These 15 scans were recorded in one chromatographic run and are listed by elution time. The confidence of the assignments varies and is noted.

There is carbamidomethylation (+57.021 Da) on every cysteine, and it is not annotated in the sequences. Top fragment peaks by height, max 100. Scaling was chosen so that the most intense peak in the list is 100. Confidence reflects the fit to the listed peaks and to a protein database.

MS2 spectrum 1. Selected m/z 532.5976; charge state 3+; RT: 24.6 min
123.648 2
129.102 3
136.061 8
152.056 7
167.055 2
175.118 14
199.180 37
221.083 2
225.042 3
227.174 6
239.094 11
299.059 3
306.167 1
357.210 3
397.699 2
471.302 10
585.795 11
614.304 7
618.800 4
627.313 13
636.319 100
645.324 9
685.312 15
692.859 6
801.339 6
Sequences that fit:
#1 LITSEEERS[+79.9663]PAKR (prob. 85%)
#2 LITS[+79.9663]EEERSPAKR (prob. 10%)
Fragment annotation for the first candidate: 175.118 (y1+), 199.180 (a2+), 227.174 (b2+), 397.699 (y6++), 471.302 (y4+), 585.795 (y10-H3PO4++), 636.319 (y11-H3PO4++), 685.312 (y11++), 692.859 (y12-H3PO4++)

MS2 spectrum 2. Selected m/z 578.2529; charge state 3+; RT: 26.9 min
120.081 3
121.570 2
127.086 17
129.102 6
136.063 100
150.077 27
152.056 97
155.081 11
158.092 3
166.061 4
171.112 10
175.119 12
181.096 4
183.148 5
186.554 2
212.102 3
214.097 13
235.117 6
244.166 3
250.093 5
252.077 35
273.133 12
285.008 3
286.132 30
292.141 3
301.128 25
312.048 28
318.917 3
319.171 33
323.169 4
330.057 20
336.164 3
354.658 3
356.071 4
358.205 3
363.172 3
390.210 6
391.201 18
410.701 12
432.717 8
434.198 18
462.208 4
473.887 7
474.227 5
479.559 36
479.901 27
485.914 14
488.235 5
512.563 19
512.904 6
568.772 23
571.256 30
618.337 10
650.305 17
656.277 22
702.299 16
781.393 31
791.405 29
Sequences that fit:
#1 TPHYGSQT[+79.9663]PLHDGSR (prob. 95%)
Fragment annotation: 158.092 (y1-NH3+), 171.112 (a2+), 175.119 (y1+), 181.096 (b2-H2O+), 286.132 (y5++), 319.171 (y3+), 336.164 (b3+), 391.201 (y7++), 432.717 (y8-H3PO4++), 434.198 (y4+), 568.772 (y11-H3PO4++), 571.256 (y5+), 650.305 (y12-H3PO4++), 781.393 (y7+)

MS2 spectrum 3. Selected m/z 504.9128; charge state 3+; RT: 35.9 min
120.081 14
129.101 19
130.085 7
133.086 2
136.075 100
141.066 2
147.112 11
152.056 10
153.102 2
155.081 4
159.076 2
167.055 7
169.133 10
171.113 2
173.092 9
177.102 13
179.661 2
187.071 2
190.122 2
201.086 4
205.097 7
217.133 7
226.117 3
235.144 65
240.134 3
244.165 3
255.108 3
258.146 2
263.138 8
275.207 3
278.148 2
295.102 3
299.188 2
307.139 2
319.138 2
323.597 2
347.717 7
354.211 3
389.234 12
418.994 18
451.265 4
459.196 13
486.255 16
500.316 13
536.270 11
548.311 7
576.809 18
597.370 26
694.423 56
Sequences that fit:
#1 YVGFGNT[+79.9663]PPPQKK (prob. 99%)
Fragment annotation: 120.081 (Imm-F), 129.101 (y1-H2O+), 130.085 (y1-NH3+), 136.075 (Imm-Y), 147.112 (y1+), 177.102 (int. GF-CO), 205.097 (int. GF), 226.117 (int. PQ), 235.144 (a2+), 263.138 (b2+), 275.207 (y2+), 299.188 (y5++), 319.138 (int. FGN), 347.717 (y6++), 354.211 (int. PQK), 389.234 (y7-H3PO4++), 451.265 (int. PPQK), 500.316 (y4+), 576.809 (y11-H3PO4++), 597.370 (y5+), 694.423 (y6+)

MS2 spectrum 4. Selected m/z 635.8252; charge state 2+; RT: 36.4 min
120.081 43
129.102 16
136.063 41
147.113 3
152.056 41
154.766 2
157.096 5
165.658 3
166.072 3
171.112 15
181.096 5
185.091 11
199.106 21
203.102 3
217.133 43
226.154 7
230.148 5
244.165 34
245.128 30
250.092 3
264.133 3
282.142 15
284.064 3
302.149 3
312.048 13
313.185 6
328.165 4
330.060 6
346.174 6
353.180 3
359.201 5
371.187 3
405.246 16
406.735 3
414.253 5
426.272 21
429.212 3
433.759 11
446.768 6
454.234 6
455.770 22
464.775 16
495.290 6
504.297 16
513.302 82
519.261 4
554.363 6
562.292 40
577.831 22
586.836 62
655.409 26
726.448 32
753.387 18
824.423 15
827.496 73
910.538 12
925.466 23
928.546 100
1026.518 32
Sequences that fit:
#1 FPTTATKIS[+79.9663]PK (prob. 99%)
Fragment annotation: 120.081 (Imm-F), 129.102 (y1-H2O+), 147.113 (y1+), 171.112 (int. PT-CO), 181.096 (int. PT-H2O), 185.091 (int. TT-H2O), 199.106 (int. PT), 203.102 (int. TT), 217.133 (a2+), 226.154 (y2-H2O+), 230.148 (int. TK), 244.165 (y2+), 245.128 (b2+), 313.185 (y3-H3PO4+), 328.165 (b3-H2O+), 346.174 (b3+), 414.253 (y8-H3PO4++), 426.272 (y4-H3PO4+), 429.212 (b4-H2O+), 454.234 (y8-H2O++), 464.775 (y9-H3PO4++), 513.302 (y10-H3PO4++), 554.363 (y5-H3PO4+), 562.292 (y10++), 586.836 (prec-H3PO4++), 655.409 (y6-H3PO4+), 726.448 (y7-H3PO4+), 753.387 (y6+), 824.423 (y7+), 827.496 (y8-H3PO4+), 925.466 (y8+), 928.546 (y9-H3PO4+), 1026.518 (y9+)

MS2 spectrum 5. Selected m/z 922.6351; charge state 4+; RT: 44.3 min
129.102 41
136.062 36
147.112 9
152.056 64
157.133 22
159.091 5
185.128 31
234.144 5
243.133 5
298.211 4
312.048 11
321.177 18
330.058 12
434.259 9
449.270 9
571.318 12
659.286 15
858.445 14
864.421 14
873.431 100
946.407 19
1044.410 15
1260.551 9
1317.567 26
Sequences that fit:
#1 KIALESEGRPEEQMESDNCS[+79.9663]GGDDDWTHLSSK (prob. 50%)
#2 KIALESEGRPEEQMES[+79.9663]DNCSGGDDDWTHLSSK (prob. 30%)
#3 KIALES[+79.9663]EGRPEEQMESDNCSGGDDDWTHLSSK (prob. 10%)
Fragment annotation for the first candidate: 129.102 (y1-H2O+), 147.112 (y1+), 159.091 (Imm-W), 234.144 (y2+), 298.211 (int. IAL), 321.177 (y3+), 434.259 (y4+), 571.318 (y5+), 659.286 (y12++), 858.445 (y7+), 864.421 (b15++), 1260.551 (y11+), 1317.567 (y12+)

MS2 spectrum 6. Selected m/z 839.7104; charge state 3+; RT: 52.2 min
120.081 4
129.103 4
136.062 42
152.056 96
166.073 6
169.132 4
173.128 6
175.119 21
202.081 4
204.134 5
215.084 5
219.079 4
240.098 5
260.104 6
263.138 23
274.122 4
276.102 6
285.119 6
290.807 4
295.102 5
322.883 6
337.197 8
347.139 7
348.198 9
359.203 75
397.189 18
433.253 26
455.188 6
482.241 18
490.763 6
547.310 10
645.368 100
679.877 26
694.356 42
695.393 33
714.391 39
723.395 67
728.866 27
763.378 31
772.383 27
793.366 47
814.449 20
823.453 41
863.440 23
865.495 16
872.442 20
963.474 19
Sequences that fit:
#1 AGMSSNQSISS[+79.9663]PVLDAVPRT[+79.9663]PSR (prob. 95%)
Fragment annotation: 175.119 (y1+), 202.081 (int. SN), 219.079 (int. MS), 260.104 (b3+), 276.102 (int. GMS), 347.139 (b4+), 348.198 (y6-H3PO4++), 359.203 (y3+), 397.189 (y6++), 433.253 (y8-H3PO4++), 482.241 (y8++), 490.763 (y9-H3PO4++), 547.310 (y10-H3PO4++), 645.368 (y12-H3PO4++), 694.356 (y12++), 695.393 (y6-H3PO4+), 728.866 (y13-H3PO4++), 772.383 (y14-H3PO4++), 793.366 (y6+), 865.495 (y8-H3PO4+), 872.442 (y16-H3PO4++), 963.474 (y8+)

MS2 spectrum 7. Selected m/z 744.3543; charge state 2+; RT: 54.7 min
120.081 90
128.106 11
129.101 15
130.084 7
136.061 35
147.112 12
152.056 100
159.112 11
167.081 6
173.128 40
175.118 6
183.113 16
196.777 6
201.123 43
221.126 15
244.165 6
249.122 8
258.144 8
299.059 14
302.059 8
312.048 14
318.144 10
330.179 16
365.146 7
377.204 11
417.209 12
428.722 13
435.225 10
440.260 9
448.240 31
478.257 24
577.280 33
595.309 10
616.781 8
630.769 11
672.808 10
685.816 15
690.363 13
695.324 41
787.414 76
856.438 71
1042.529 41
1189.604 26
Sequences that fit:
#1 VTFSVS[+79.9663]PIEATEK (prob. 99%)
Fragment annotation: 120.081 (Imm-F), 129.101 (y1-H2O+), 130.084 (y1-NH3+), 147.112 (y1+), 173.128 (a2+), 183.113 (b2-H2O+), 201.123 (b2+), 221.126 (int. TF-CO), 249.122 (int. TF), 258.144 (y2-H2O+), 330.179 (b3-H2O+), 377.204 (y3+), 417.209 (b4-H2O+), 428.722 (y8-H3PO4++), 435.225 (b4+), 448.240 (y4+), 478.257 (y9-H3PO4++), 577.280 (y5+), 595.309 (y11-H3PO4++), 685.816 (y12-H2O++), 690.363 (y6+), 787.414 (y7+), 856.438 (y8-H3PO4+), 1042.529 (y10-H3PO4+), 1189.604 (y11-H3PO4+)

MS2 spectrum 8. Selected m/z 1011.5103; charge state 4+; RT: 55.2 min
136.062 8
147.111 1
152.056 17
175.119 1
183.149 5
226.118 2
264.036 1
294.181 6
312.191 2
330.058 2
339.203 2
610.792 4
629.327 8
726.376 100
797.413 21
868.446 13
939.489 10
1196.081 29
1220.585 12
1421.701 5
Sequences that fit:
#1 S[+79.9663]PHPAIQPLQAPQPAVHVQGQEPLTASMLAAAPPQEQK (prob. 60%)
Fragment annotation: 147.111 (y1+), 226.118 (int. QP), 294.181 (int. PLT-H2O), 312.191 (int. PLT), 339.203 (int. IQP), 610.792 (b11++), 629.327 (y5+), 726.376 (y6+), 797.413 (y7+), 868.446 (y8+), 939.489 (y9+), 1196.081 (b22++), 1220.585 (b11+), 1421.701 (b27-H2O++)

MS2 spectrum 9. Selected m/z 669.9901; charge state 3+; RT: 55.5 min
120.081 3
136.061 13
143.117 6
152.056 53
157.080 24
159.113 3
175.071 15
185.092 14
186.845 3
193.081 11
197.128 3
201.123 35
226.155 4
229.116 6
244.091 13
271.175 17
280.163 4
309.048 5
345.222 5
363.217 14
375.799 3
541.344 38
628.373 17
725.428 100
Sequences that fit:
#1 DLSTS[+79.9663]PKPS[+79.9663]PIPSPVLGR (prob. 45%)
#2 DLS[+79.9663]TSPKPS[+79.9663]PIPSPVLGR (prob. 20%)
#3 DLST[+79.9663]SPKPS[+79.9663]PIPSPVLGR (prob. 10%)
#4 DLS[+79.9663]TS[+79.9663]PKPSPIPSPVLGR (prob. 10%)
Fragment annotation for the first candidate: 185.092 (int. PS), 197.128 (int. PV), 201.123 (a2+), 226.155 (int. PK), 229.116 (b2+), 271.175 (y5++), 345.222 (y3+), 363.217 (y7++), 541.344 (y5+), 628.373 (y6+), 725.428 (y7+)

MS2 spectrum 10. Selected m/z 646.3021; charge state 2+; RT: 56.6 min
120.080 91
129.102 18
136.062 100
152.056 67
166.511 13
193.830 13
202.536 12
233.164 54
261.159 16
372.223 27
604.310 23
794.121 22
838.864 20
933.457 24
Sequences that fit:
#1 FLSLEYS[+79.9663]PAGK (prob. 85%)
Fragment annotation: 120.080 (Imm-F), 129.102 (y1-H2O+), 233.164 (a2+), 261.159 (b2+), 372.223 (y4+), 604.310 (y6-H3PO4+), 933.457 (y9-H3PO4+)

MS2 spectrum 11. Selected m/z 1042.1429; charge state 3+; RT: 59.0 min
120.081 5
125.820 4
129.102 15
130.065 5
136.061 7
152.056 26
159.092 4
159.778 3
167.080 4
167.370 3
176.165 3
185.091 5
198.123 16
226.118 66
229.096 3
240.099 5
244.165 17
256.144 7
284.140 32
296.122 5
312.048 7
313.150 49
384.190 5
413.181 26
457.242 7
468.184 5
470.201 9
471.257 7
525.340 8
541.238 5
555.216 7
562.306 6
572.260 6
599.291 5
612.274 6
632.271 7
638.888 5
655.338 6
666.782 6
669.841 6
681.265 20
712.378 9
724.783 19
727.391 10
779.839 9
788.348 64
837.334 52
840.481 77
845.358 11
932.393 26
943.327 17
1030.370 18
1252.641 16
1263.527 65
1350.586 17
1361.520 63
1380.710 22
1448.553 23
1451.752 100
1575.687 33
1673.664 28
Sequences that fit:
#1 KPSLVSDLPWEGAAPQSPSFSGSEDSGS[+79.9663]PK (prob. 95%)
Fragment annotation: 120.081 (Imm-F), 129.102 (y1-H2O+), 159.092 (Imm-W), 167.080 (int. PS-H2O), 185.091 (int. PS), 198.123 (int. PQ-CO), 226.118 (int. PQ), 244.165 (y2+), 256.144 (int. PW-CO), 284.140 (int. PW), 313.150 (int. PQS), 413.181 (int. PWE), 457.242 (y5-H3PO4+), 468.184 (y4+), 470.201 (int. PWEG), 525.340 (b5+), 541.238 (int. PWEGA), 555.216 (y5+), 562.306 (b10++), 572.260 (y6-H3PO4+), 612.274 (int. PWEGAA), 632.271 (y13-H3PO4++), 655.338 (b12++), 681.265 (y13++), 724.783 (y14++), 727.391 (b7+), 837.334 (y16++), 840.481 (b8+), 845.358 (y9-H3PO4+), 932.393 (y10-H3PO4+), 1030.370 (y10+), 1350.586 (y14-H3PO4+), 1361.520 (y13+), 1380.710 (b13+), 1448.553 (y14+), 1451.752 (b14+), 1575.687 (y16-H3PO4+), 1673.664 (y16+)

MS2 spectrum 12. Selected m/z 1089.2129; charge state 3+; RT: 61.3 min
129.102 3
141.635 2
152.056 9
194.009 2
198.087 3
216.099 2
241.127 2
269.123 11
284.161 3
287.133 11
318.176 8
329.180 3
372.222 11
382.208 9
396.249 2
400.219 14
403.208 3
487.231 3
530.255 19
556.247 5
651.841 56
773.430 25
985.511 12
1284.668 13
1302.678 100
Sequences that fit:
#1 AGSALPGFANS[+79.9663]PAGSTSVVLVPPAHGTLVPDGNK (prob. 35%)
#2 AGSALPGFANSPAGSTS[+79.9663]VVLVPPAHGTLVPDGNK (prob. 10%)
#3 AGSALPGFANSPAGS[+79.9663]TSVVLVPPAHGTLVPDGNK (prob. 10%)
#4 AGSALPGFANSPAGST[+79.9663]SVVLVPPAHGTLVPDGNK (prob. 5%)
Fragment annotation for the first candidate: 129.102 (y1-H2O+), 198.087 (b3-H2O+), 216.099 (b3+), 269.123 (b4-H2O+), 287.133 (b4+), 318.176 (y3+), 329.180 (int. GSAL), 372.222 (a5+), 382.208 (b5-H2O+), 400.219 (b5+), 403.208 (int. PPAH), 487.231 (int. PGFAN), 530.255 (y5+), 651.841 (y13++), 1284.668 (y13-H2O+), 1302.678 (y13+)

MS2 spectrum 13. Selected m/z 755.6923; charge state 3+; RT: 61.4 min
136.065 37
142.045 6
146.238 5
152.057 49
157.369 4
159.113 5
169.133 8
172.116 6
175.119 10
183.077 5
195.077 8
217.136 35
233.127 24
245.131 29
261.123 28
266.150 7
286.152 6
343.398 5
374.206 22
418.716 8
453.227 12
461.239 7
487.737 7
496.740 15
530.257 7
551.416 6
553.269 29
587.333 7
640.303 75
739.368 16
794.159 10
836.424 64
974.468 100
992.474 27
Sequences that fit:
#1 MLAQSALSPYLSS[+79.9663]PVSSYQR (prob. 80%)
#2 MLAQSALSPYLS[+79.9663]SPVSSYQR (prob. 5%)
Fragment annotation for the first candidate: 175.119 (y1+), 217.136 (a2+), 233.127 (int. PY-CO), 245.131 (b2+), 261.123 (int. PY), 286.152 (y2-NH3+), 374.206 (int. PYL), 418.716 (y7++), 453.227 (y8-H3PO4++), 461.239 (int. LSPY), 496.740 (y9-H3PO4++), 553.269 (y4+), 640.303 (y5+), 739.368 (y6+), 836.424 (y7+), 992.474 (y9-H3PO4+)

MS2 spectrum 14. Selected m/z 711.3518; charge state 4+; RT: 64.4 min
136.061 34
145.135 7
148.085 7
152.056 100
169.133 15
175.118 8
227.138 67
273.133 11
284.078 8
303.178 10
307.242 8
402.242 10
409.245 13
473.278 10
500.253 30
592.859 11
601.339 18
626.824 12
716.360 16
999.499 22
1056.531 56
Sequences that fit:
#1 [+42.0106]-ALVTVSRS[+79.9663]PPGSGASTPVGPWDQAVQR (prob. 40%)
#2 [+42.0106]-ALVT[+79.9663]VSRSPPGSGASTPVGPWDQAVQR (prob. 25%)
#3 [+42.0106]-ALVTVSRSPPGSGAST[+79.9663]PVGPWDQAVQR (prob. 10%)
#4 [+42.0106]-ALVTVS[+79.9663]RSPPGSGASTPVGPWDQAVQR (prob. 5%)
Fragment annotation for the first candidate: 175.118 (y1+), 227.138 (b2+), 303.178 (y2+), 402.242 (y3+), 409.245 (b4-H2O+), 473.278 (y4+), 500.253 (y8++), 601.339 (y5+), 626.824 (y11++), 716.360 (y6+), 999.499 (y8+), 1056.531 (y9+)

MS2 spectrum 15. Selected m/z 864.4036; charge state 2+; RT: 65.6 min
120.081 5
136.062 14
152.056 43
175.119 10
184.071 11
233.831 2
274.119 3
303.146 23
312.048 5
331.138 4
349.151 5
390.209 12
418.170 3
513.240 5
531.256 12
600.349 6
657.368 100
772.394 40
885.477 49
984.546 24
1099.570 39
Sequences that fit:
#1 GSGFS[+79.9663]LDVIDGPISQR (prob. 90%)
#2 GS[+79.9663]GFSLDVIDGPISQR (prob. 5%)
Fragment annotation for the first candidate: 120.081 (Imm-F), 175.119 (y1+), 184.071 (b3-H2O+), 331.138 (b4-H2O+), 349.151 (b4+), 390.209 (y3+), 418.170 (b5-H3PO4+), 531.256 (b6-H3PO4+), 600.349 (y5+), 657.368 (y6+), 772.394 (y7+), 885.477 (y8+), 984.546 (y9+), 1099.570 (y10+)

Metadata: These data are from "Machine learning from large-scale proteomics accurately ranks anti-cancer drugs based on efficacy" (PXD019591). Species: Homo sapiens. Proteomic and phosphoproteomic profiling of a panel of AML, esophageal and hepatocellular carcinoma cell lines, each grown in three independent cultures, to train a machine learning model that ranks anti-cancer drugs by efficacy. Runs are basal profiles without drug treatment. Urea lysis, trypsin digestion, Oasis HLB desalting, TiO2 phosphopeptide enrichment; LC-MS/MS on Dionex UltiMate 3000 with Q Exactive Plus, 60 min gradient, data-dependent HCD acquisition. Sample details: material: cancer cell line. Cleaved with trypsin. Source instrument: Q Exactive Plus.